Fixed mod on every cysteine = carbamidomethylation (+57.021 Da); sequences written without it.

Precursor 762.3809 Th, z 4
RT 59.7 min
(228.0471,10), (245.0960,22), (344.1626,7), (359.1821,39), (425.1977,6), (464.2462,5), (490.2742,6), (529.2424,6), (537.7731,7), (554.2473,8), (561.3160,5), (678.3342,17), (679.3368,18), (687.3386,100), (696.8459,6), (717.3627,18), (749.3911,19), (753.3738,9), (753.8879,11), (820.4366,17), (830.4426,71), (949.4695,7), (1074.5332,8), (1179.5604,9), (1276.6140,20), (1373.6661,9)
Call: KGMDTLALPM(ox)VANFPAPPTEEASTAIW(ox)R
Match confidence: less likely
Peak assignments: 245.10 internal PM(ox), 344.16 internal PM(ox)V, 359.18 b7^2+, 464.25 b9^2+, 490.27 y3, 529.24 internal PM(ox)VAN, 537.77 b10^2+, 554.25 internal PPTEE, 561.32 y4, 678.33 y12-H2O^2+, 687.34 y12^2+, 717.36 b7, 749.39 y6, 753.37 b14^2+, 820.44 y7, 830.44 b8, 949.47 y8, 1074.53 b10, 1179.56 y10, 1276.61 y11, 1373.67 y12

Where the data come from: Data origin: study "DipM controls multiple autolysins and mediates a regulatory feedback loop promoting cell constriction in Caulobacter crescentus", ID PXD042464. This one is from Caulobacter vibrioides. Recorded for this sample: strain: NA1000 derivative; material: cells; extract: anti-FLAG co-immunoprecipitation after formaldehyde crosslinking. The protease here was trypsin. MS2 spectra: HCD, acquired on Q Exactive Plus.